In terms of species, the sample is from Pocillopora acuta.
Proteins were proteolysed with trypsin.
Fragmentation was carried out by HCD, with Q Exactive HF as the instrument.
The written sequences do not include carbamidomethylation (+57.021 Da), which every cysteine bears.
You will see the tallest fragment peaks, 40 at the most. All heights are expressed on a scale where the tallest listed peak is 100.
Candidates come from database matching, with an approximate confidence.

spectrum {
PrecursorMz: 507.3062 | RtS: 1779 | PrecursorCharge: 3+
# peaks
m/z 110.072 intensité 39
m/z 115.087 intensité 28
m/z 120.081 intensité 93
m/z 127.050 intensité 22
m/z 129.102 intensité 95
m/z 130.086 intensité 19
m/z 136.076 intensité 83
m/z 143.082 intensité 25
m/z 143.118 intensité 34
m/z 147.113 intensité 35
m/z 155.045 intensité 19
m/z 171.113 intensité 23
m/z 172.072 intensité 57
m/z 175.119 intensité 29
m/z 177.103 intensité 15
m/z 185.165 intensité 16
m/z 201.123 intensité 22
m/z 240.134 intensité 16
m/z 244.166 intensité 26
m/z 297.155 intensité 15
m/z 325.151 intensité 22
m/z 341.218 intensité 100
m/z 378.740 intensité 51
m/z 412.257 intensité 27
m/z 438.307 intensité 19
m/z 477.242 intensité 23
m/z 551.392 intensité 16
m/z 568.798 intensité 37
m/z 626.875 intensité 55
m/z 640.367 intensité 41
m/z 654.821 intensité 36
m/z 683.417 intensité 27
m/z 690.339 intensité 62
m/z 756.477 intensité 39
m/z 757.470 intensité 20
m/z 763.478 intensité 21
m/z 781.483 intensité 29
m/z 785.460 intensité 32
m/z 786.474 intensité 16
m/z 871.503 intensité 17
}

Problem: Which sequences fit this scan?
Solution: KPLVIETVEVAPPK, probability 99%

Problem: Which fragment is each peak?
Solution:
147.113	y1
244.166	y2
341.218	y3
171.113	y3^2+
412.257	y4
640.367	y6
438.307	b4
551.392	b5
781.483	b7
129.102	y1-H2O
130.086	y1-NH3
763.478	b7-H2O

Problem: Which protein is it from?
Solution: S-(hydroxymethyl)glutathione dehydrogenase (pdam_00022046, A0A3M6ULV4, Pocillopora damicornis), residues 21 to 34 (other genes whose proteins hold it: 1).

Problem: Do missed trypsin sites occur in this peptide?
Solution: No site was missed.